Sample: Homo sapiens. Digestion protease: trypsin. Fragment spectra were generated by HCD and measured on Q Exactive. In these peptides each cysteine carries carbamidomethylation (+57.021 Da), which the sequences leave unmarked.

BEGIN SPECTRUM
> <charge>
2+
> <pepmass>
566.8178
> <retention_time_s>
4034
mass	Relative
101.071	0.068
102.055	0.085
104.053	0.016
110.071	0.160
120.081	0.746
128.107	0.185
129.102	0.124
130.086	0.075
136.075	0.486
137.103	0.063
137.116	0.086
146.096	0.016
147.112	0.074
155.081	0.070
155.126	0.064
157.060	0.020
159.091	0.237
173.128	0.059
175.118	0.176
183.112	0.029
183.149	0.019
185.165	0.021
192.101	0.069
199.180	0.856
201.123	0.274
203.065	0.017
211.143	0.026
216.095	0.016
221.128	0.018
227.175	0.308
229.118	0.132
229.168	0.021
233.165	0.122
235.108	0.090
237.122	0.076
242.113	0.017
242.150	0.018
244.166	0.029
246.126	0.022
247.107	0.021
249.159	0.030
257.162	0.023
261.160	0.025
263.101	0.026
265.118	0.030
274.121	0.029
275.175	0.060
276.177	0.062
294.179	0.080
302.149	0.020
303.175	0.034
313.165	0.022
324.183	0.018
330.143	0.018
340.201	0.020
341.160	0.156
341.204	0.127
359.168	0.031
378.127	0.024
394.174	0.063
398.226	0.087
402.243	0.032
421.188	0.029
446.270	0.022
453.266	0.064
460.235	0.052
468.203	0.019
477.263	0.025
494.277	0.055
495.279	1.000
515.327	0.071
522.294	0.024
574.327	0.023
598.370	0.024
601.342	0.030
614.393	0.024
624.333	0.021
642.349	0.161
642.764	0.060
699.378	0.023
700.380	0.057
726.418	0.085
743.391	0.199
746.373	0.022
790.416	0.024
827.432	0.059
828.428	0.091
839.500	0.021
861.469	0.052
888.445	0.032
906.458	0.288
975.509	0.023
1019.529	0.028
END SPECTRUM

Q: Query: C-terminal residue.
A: K = lysine.

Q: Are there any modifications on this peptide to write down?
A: Yes: a heavy SILAC label on K9.

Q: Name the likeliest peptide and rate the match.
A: LLYTFPGWK[Label:13C(6)15N(2)]
Certainty: firm

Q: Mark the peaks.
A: y1 at 155.126 | y2 at 341.204 | y3 at 398.226 | y4 at 495.279 | y5 at 642.349 | y6 at 743.391 | y7 at 906.458 | b2 at 227.175 | y1-H2O at 137.116 | y2-NH3 at 324.183 | y5-NH3 2+ at 313.165 | y7-H2O at 888.445 | a2 at 199.180 | int(PG) at 155.081 | int(YT-CO) at 237.122 | int(YT-H2O) at 247.107 | int(YT) at 265.118 | int(FPG) at 302.149 | int(PGW) at 341.160 | Imm-F at 120.081 | Imm-Y at 136.075 | Imm-W at 159.091

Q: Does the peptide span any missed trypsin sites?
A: None.

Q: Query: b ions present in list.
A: b2.

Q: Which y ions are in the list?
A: y1, y2, y3, y4, y5, y6 and y7.